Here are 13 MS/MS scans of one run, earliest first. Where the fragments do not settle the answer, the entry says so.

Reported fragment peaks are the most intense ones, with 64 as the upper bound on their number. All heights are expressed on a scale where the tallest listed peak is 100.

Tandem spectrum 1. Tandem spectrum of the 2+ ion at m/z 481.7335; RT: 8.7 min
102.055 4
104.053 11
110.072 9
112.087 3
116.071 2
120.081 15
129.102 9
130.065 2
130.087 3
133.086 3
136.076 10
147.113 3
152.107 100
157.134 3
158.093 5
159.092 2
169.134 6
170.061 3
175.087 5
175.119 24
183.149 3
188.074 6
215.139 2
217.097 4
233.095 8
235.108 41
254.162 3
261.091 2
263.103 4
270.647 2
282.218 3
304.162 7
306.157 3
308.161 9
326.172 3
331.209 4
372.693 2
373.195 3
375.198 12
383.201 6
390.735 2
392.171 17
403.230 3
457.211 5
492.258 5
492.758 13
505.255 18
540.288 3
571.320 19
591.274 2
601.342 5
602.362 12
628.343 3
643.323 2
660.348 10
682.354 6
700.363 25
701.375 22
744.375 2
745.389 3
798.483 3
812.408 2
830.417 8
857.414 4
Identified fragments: 175.119 is y1, 392.171 is y3, 505.255 is y4, 701.375 is y5, 830.417 is y6, 261.091 is b2, 457.211 is b3, 158.093 is y1-NH3, 812.408 is y6-H2O, 233.095 is a2, 102.055 is imm. E, 104.053 is imm. M, 112.087 is imm. R-NH3
ID: MEK[Crotonyl]LGC[Carbamidomethyl]R via the M+1 peak, high

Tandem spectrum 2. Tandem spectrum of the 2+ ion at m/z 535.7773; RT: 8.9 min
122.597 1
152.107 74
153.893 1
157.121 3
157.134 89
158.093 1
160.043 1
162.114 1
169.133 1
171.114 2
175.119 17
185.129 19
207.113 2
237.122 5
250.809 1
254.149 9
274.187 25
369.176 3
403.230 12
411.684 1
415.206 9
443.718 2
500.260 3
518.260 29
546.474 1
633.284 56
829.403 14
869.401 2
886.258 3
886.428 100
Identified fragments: 175.119 is y1, 274.187 is y2, 403.230 is y3, 518.260 is y4, 633.284 is y5, 829.403 is y6, 415.206 is y6++, 886.428 is y7, 443.718 is y7++, 500.260 is y8++, 185.129 is b2, 158.093 is y1-NH3, 869.401 is y7-NH3, 157.134 is a2, 171.114 is internal-LG, 254.149 is internal-GK[Crotonyl], 369.176 is internal-GK[Crotonyl]D
ID: ALGK[Crotonyl]DDEVR, high

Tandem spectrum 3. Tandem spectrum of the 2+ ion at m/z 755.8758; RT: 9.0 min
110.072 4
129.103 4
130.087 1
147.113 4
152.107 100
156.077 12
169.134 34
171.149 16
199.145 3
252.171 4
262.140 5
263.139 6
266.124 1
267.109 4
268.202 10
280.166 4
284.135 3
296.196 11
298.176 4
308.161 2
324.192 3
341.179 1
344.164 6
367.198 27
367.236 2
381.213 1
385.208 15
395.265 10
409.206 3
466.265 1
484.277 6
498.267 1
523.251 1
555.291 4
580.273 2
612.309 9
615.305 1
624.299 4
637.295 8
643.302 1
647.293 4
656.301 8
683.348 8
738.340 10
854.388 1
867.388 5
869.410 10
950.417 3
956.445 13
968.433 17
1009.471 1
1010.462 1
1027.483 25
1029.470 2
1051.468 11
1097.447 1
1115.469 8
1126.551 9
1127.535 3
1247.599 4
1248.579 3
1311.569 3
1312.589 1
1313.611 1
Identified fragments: 147.113 is y1, 262.140 is y2, 409.206 is y3, 523.251 is y4, 580.273 is y5, 637.295 is y6, 738.340 is y7, 867.388 is y8, 968.433 is y9, 1115.469 is y10, 656.301 is y11++, 199.145 is b2, 395.265 is b3, 129.103 is y1-H2O, 130.087 is y1-NH3, 950.417 is y9-H2O, 1051.468 is y10-CH4SO, 1247.599 is y11-CH4SO, 624.299 is y11-CH4SO++, 647.293 is y11-H2O++, 171.149 is a2
ID: VVK[Crotonyl]M[Oxidation]TETGGNFDK via the M+1 peak, high

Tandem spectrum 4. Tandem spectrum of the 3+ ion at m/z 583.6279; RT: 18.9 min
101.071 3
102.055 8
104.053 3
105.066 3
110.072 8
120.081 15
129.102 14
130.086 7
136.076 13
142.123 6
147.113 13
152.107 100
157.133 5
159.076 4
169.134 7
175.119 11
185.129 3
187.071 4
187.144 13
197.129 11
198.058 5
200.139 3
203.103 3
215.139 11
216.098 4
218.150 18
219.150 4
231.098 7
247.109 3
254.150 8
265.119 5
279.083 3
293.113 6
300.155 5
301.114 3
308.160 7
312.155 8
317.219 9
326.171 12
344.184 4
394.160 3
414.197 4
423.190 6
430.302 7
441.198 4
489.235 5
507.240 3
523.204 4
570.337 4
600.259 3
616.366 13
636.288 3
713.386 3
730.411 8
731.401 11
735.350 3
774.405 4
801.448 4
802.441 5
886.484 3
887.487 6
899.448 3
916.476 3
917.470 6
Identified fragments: 147.113 is y1, 218.150 is y2, 317.219 is y3, 430.302 is y4, 616.366 is y6, 730.411 is y7, 801.448 is y8, 916.476 is y9, 215.139 is b2, 344.184 is b3, 636.288 is b5, 129.102 is y1-H2O, 130.086 is y1-NH3, 200.139 is y2-H2O, 713.386 is y7-NH3, 899.448 is y9-NH3, 197.129 is b2-H2O, 326.171 is b3-H2O, 489.235 is b4-H2O, 187.144 is a2, 300.155 is internal-GEL, 301.114 is internal-DAN, 394.160 is internal-TEY, 414.197 is internal-NGEL, 423.190 is internal-EK[Crotonyl]D-H2O, 441.198 is internal-EK[Crotonyl]D, 523.204 is internal-TEYE, 102.055 is imm. E, 136.076 is imm. Y
ID: ITEYEK[Crotonyl]DANGELVAK via the M+1 peak, moderate / ITEYEK[Crotonyl]DAN[Deamidated]GELVAK, very low
Deamidation and a 13C precursor both add about 1 Da.

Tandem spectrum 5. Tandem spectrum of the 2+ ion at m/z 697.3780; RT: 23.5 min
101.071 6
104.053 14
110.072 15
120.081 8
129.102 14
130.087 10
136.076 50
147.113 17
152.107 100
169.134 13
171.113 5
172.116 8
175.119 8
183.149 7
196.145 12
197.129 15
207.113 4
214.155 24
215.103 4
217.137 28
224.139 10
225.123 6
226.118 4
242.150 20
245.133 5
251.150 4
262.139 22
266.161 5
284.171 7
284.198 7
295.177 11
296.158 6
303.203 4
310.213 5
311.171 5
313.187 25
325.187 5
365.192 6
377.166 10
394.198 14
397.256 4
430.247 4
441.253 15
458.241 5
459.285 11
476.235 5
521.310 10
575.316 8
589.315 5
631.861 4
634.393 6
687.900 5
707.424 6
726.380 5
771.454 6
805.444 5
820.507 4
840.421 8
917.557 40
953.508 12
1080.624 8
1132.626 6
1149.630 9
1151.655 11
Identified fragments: 147.113 is y1, 262.139 is y2, 377.166 is y3, 476.235 is y4, 589.315 is y5, 726.380 is y6, 840.421 is y7, 953.508 is y8, 1149.630 is y9, 575.316 is y9++, 631.861 is y10++, 245.133 is b2, 441.253 is b3, 805.444 is b6, 1132.626 is b9, 129.102 is y1-H2O, 130.087 is y1-NH3, 217.137 is a2, 365.192 is internal-LNH, 104.053 is imm. M, 110.072 is imm. H
ID: MLK[Crotonyl]LNHLVDDK, high

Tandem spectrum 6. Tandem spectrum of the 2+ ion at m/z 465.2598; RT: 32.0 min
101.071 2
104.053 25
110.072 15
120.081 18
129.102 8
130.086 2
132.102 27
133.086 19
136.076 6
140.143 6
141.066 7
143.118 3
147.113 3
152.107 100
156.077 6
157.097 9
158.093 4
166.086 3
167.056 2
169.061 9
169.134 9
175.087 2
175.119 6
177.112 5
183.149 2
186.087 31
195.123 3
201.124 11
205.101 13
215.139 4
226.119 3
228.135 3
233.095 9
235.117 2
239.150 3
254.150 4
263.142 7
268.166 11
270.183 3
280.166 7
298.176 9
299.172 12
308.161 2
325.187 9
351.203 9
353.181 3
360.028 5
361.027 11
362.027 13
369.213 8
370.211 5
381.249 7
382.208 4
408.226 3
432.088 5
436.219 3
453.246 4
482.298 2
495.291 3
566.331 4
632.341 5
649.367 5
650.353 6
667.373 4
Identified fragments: 132.102 is y1, 263.142 is y2, 186.087 is b2, 299.172 is b3, 370.211 is b4, 566.331 is b5, 667.373 is b6, 169.061 is b2-NH3, 353.181 is b4-NH3, 649.367 is b6-H2O, 650.353 is b6-NH3, 325.187 is b6-H2O++, 158.093 is a2, 351.203 is internal-AK[Crotonyl]T-H2O, 369.213 is internal-AK[Crotonyl]T, 381.249 is internal-LAK[Crotonyl], 482.298 is internal-LAK[Crotonyl]T, 495.291 is internal-NLAK[Crotonyl], 104.053 is imm. M
ID: ANLAK[Crotonyl]TML, high

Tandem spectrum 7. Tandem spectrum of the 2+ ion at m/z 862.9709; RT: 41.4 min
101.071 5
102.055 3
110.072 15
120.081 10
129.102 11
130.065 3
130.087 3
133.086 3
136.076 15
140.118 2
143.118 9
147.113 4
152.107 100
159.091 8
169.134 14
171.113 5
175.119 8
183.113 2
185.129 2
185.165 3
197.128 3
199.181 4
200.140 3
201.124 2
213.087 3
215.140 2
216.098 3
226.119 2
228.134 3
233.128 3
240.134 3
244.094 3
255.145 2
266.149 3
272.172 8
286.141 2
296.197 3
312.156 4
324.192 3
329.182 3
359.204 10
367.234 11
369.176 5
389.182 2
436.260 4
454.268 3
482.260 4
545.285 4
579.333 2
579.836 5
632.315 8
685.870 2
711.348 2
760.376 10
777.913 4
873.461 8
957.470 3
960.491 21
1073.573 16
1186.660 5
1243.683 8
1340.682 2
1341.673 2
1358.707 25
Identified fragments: 175.119 is y1, 272.172 is y2, 359.204 is y3, 545.285 is y4, 632.315 is y5, 760.376 is y6, 873.461 is y7, 960.491 is y8, 1073.573 is y9, 1186.660 is y10, 1243.683 is y11, 1358.707 is y12, 777.913 is y13++, 171.113 is b2, 367.234 is b3, 482.260 is b4, 255.145 is y2-NH3, 1341.673 is y12-NH3, 143.118 is a2, 454.268 is a4, 286.141 is internal-N[Deamidated]GL, 329.182 is internal-SIQ, 369.176 is internal-K[Crotonyl]N[Deamidated]G, 101.071 is imm. Q, 159.091 is imm. W
ID: AVK[Crotonyl]N[Deamidated]GLLSIQSWSPR, high

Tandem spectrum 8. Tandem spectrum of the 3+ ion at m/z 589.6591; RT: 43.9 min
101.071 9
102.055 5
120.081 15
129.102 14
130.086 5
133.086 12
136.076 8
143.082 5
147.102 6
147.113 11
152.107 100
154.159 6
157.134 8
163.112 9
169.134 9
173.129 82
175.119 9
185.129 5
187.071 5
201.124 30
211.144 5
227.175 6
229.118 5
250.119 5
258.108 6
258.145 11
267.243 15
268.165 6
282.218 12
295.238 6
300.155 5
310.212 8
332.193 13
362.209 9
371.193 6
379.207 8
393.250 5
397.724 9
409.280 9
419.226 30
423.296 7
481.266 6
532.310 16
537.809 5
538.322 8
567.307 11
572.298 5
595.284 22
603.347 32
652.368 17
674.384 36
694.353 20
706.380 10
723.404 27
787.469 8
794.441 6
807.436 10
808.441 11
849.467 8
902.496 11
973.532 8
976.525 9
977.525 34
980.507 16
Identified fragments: 147.113 is y1, 332.193 is y3, 419.226 is y4, 532.310 is y5, 603.347 is y6, 674.384 is y7, 787.469 is y8, 902.496 is y9, 973.532 is y10, 310.212 is b2, 423.296 is b3, 538.322 is b4, 652.368 is b5, 723.404 is b6, 362.209 is b6++, 794.441 is b7, 397.724 is b7++, 980.507 is b9, 129.102 is y1-H2O, 130.086 is y1-NH3, 258.145 is y2-NH3, 706.380 is b6-NH3, 169.134 is a1, 282.218 is a2, 258.108 is internal-AAD, 300.155 is internal-ADL, 371.193 is internal-AADL, 101.071 is imm. Q
ID: K[Crotonyl]LLDNAAADLAAISGQK, high

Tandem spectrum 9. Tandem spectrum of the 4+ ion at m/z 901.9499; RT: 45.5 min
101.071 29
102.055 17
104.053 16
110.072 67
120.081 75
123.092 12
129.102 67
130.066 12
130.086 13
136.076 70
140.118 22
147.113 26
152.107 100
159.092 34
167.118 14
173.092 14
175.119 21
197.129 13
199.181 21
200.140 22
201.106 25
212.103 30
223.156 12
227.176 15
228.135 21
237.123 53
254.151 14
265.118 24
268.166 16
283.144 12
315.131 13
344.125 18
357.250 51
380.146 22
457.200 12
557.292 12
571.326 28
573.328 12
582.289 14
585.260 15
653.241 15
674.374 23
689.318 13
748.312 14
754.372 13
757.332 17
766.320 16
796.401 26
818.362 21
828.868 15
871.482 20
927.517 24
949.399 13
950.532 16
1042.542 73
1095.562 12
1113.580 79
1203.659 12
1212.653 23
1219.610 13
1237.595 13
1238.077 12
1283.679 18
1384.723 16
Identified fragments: 147.113 is y1, 357.250 is y3, 573.328 is y5, 674.374 is y6, 927.517 is y8, 1042.542 is y9, 1113.580 is y10, 557.292 is y10++, 1212.653 is y11, 1283.679 is y12, 1384.723 is y13, 265.118 is b2, 380.146 is b3, 653.241 is b6, 766.320 is b7, 129.102 is y1-H2O, 130.086 is y1-NH3, 1095.562 is y10-H2O, 748.312 is b7-H2O, 237.123 is a2, 315.131 is internal-AGGE, 101.071 is imm. Q, 102.055 is imm. E, 136.076 is imm. Y
ID: TYDSADLNGGNLQTGLTAGGEALTAVAN[Deamidated]GK[Crotonyl]TTDPLK via the M+1 peak, low

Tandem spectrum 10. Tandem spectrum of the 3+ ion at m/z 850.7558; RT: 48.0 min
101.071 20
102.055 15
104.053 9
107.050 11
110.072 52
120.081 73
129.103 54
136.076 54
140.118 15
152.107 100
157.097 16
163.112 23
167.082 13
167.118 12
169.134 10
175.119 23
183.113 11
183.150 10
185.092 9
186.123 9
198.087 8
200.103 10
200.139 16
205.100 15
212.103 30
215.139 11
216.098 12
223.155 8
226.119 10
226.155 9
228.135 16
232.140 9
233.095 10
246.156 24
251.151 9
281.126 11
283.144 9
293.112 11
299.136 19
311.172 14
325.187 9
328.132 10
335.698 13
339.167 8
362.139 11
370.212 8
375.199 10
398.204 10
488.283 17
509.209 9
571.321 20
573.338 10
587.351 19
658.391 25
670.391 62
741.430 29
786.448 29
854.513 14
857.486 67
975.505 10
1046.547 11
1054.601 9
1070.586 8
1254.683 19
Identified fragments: 175.119 is y1, 246.156 is y2, 375.199 is y3, 488.283 is y4, 587.351 is y5, 658.391 is y6, 786.448 is y7, 857.486 is y8, 1254.683 is y12, 233.095 is b2, 362.139 is b3, 509.209 is b4, 205.100 is a2, 281.126 is internal-PSN-H2O, 299.136 is internal-PSN, 370.212 is internal-VAQA, 398.204 is internal-PSNV, 101.071 is imm. Q, 102.055 is imm. E, 104.053 is imm. M, 120.081 is imm. F, 136.076 is imm. Y
ID: TMEFLK[Crotonyl]YDEAPSNVAQAVIEAR, high

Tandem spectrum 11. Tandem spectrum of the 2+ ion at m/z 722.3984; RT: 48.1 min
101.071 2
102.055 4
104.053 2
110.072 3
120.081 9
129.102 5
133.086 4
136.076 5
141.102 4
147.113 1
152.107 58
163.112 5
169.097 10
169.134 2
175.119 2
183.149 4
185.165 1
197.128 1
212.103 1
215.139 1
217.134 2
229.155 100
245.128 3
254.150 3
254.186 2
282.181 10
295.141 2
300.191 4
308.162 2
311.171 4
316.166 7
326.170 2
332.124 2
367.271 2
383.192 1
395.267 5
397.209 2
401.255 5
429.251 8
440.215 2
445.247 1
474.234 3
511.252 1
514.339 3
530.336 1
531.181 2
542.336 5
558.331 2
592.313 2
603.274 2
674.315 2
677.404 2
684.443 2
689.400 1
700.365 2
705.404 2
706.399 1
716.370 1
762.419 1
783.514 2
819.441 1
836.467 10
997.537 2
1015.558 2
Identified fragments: 229.155 is y2, 300.191 is y3, 245.128 is b2, 316.166 is b3, 429.251 is b4, 542.336 is b5, 705.404 is b6, 762.419 is b7, 819.441 is b8, 1015.558 is b9, 282.181 is y3-H2O, 217.134 is a2, 401.255 is a4, 514.339 is a5, 677.404 is a6, 141.102 is internal-PA-CO, 169.097 is internal-PA, 254.150 is internal-GK[Crotonyl], 308.162 is internal-K[Crotonyl]E-H2O, 311.171 is internal-GGK[Crotonyl], 326.170 is internal-K[Crotonyl]E, 383.192 is internal-GK[Crotonyl]E, 395.267 is internal-PAII, 397.209 is internal-K[Crotonyl]EA, 440.215 is internal-GGK[Crotonyl]E, 474.234 is internal-YGGK[Crotonyl], 558.331 is internal-PAIIY, 102.055 is imm. E, 120.081 is imm. F, 136.076 is imm. Y
ID: FPAIIYGGK[Crotonyl]EAPL, high

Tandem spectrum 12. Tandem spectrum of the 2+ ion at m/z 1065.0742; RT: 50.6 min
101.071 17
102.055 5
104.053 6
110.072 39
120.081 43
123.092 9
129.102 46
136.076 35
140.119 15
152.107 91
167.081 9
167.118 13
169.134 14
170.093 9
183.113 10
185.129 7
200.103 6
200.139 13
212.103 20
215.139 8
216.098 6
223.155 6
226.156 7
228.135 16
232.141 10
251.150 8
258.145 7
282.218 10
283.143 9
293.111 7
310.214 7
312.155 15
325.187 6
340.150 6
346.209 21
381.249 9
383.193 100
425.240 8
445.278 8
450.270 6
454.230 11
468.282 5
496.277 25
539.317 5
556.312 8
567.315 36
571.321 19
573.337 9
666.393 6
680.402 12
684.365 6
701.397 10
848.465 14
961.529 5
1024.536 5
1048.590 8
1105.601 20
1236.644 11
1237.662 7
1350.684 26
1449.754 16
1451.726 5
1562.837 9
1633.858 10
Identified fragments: 346.209 is y3, 445.278 is y4, 573.337 is y5, 701.397 is y6, 848.465 is y7, 1105.601 is y10, 1236.644 is y11, 1350.684 is y12, 1449.754 is y13, 1562.837 is y14, 383.193 is b3, 496.277 is b4, 567.315 is b5, 680.402 is b6, 129.102 is y1-H2O, 258.145 is y2-NH3, 556.312 is y5-NH3, 684.365 is y6-NH3, 468.282 is a4, 539.317 is a5, 185.129 is internal-IA, 200.103 is internal-AQ, 200.139 is internal-QV-CO, 228.135 is internal-QV, 282.218 is internal-K[Crotonyl]I-CO, 310.214 is internal-K[Crotonyl]I, 312.155 is internal-DK[Crotonyl], 381.249 is internal-K[Crotonyl]IA, 425.240 is internal-DK[Crotonyl]I, 101.071 is imm. Q, 104.053 is imm. M, 120.081 is imm. F
ID: ADK[Crotonyl]IAIVNMGSLFQQVAQK, high

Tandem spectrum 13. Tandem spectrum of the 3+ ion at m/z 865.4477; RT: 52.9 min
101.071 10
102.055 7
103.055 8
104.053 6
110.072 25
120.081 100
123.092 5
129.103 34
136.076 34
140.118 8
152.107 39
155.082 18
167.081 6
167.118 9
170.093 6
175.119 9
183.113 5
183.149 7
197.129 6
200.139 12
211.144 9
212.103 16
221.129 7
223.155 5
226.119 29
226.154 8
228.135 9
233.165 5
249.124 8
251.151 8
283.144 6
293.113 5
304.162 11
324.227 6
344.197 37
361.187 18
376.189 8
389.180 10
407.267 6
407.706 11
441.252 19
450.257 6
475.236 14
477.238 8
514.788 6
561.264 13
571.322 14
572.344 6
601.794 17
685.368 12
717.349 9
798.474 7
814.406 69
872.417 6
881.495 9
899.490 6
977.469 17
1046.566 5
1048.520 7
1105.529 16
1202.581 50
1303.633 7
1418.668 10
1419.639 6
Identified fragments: 175.119 is y1, 304.162 is y2, 561.264 is y5, 717.349 is y7, 814.406 is y8, 407.706 is y8++, 977.469 is y9, 1105.529 is y11, 1202.581 is y12, 601.794 is y12++, 1303.633 is y13, 1418.668 is y14, 344.197 is b2, 155.082 is internal-PG, 183.149 is internal-PI-CO, 211.144 is internal-PI, 221.129 is internal-TF-CO, 226.119 is internal-PGA, 228.135 is internal-VGA, 249.124 is internal-TF, 324.227 is internal-PII, 376.189 is internal-FID, 389.180 is internal-PGAY, 477.238 is internal-TFID, 572.344 is internal-PIITF, 102.055 is imm. E, 104.053 is imm. M, 120.081 is imm. F, 136.076 is imm. Y
ID: FK[Crotonyl]M[Oxidation]PIITFIDTPGAYPGVGAEER via the M+1 peak, low / FK[Crotonyl]MP[Oxidation]IITFIDTPGAYPGVGAEER via the M+1 peak, very low
The site of the modification is ambiguous.

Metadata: Sample: Escherichia coli. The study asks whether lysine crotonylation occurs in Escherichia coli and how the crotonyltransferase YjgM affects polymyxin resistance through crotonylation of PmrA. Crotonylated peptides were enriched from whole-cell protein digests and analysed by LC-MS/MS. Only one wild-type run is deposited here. Sample conditions: material: whole-cell protein; genotype: wild type; extract: crotonyl-lysine peptide enrichment. The protease used was trypsin. Fragment spectra were generated by HCD and measured on Q Exactive.